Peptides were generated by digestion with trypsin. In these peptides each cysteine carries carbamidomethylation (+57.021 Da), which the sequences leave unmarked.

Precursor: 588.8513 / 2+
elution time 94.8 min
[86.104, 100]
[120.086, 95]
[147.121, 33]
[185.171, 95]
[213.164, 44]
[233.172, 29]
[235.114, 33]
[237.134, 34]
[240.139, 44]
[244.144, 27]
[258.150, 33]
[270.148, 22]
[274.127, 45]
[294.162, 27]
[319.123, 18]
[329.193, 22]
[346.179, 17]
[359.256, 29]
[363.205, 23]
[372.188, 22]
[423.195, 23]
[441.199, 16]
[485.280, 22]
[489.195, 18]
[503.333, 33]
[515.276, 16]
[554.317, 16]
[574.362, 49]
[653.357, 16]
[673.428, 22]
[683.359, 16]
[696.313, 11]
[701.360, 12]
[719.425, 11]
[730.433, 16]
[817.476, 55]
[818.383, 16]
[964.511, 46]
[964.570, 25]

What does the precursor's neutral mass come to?
(m/z − 1.00728) × 2 = 1175.688 Da.

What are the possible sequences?
#1 VLFSGVAGSLVK (high, 99%)

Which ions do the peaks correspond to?
185.171,a2
213.164,b2
240.139,internal GSL-18
258.150,internal GSL
359.256,y3
503.333,y5
574.362,y6
673.428,y7
730.433,y8
817.476,y9
964.570,y10

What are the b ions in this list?
b2.